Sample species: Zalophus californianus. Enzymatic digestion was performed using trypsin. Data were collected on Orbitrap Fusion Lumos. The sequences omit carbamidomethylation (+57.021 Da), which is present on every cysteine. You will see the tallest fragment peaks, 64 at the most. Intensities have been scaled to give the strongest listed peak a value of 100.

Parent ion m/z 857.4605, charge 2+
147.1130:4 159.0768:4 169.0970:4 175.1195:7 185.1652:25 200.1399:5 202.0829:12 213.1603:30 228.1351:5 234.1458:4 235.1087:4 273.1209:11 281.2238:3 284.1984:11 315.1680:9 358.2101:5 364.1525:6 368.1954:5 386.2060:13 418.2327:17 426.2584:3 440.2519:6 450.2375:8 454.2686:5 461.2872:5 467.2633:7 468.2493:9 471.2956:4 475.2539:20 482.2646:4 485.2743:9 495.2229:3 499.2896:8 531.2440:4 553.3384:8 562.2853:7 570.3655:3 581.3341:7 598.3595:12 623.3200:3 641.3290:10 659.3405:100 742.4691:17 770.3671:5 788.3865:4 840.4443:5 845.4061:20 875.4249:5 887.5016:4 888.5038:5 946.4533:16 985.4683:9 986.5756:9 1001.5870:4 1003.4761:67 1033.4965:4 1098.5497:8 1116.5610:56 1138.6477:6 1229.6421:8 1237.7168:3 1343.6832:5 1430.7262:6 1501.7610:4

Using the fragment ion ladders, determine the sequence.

The precursor ion at m/z 857.4605 carries charge 2+, so its neutral mass is 1712.906 Da.

The y ladder begins at 19.018 (water plus a proton) and is read from the C-terminus:
y1 147.1130: +128.0952 = K
y2 234.1458: +87.0328 = S
y4 418.2327: +184.0869 = a gap (could be P + S, in either order)
y5 475.2539: +57.0212 = G
y6 562.2853: +87.0314 = S
y7 659.3405: +97.0552 = P
y8 788.3865: +129.0460 = E
y9 845.4061: +57.0196 = G
y10 946.4533: +101.0472 = T
y11 1003.4761: +57.0228 = G
y12 1116.5610: +113.0849 = L/I
y13 1229.6421: +113.0811 = L/I
y14 1343.6832: +114.0411 = N
y15 1430.7262: +87.0430 = S
y16 1501.7610: +71.0348 = A
Last y -> MH+ (whole peptide): 212.15 = a gap (could be L/I + V, in either order)

Stepping through the b ions from the N-terminus, beginning from a proton (1.007):
b2 213.1603: +212.1530 = a gap (could be L/I + V, in either order)
b3 284.1984: +71.0381 = A
b5 485.2743: +201.0759 = a gap (could be N + S, in either order)
b6 598.3595: +113.0852 = L/I

These singly charged ions give only part of the sequence: [212.1530 Da]ASNLLGTGEPSG[184.0869 Da]SK. L stands for leucine or isoleucine, which have the same mass.

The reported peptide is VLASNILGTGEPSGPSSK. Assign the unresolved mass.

Gap 212.1530 -> VL (212.152)
Gap 184.0869 -> PS (184.085)
Total: 1712.894 Da calculated, 1712.906 Da from the precursor.

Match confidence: near certain, 99%
Ion assignments: [(147.1130, "y1"), (159.0768, "int. AS"), (185.1652, "a2"), (200.1399, "int. NI-28"), (202.0829, "int. SN"), (213.1603, "b2"), (228.1351, "int. NI"), (234.1458, "y2"), (273.1209, "int. ASN"), (284.1984, "b3"), (315.1680, "int. SNI"), (386.2060, "int. LASN"), (418.2327, "y4"), (467.2633, "b5-18"), (468.2493, "b5-17"), (475.2539, "y5"), (485.2743, "b5"), (562.2853, "y6"), (570.3655, "a6"), (581.3341, "b6-17"), (598.3595, "b6"), (641.3290, "y7-18"), (659.3405, "y7"), (770.3671, "y8-18"), (788.3865, "y8"), (845.4061, "y9"), (946.4533, "y10"), (985.4683, "y11-18"), (1003.4761, "y11"), (1098.5497, "y12-18"), (1116.5610, "y12"), (1229.6421, "y13"), (1343.6832, "y14"), (1430.7262, "y15"), (1501.7610, "y16")]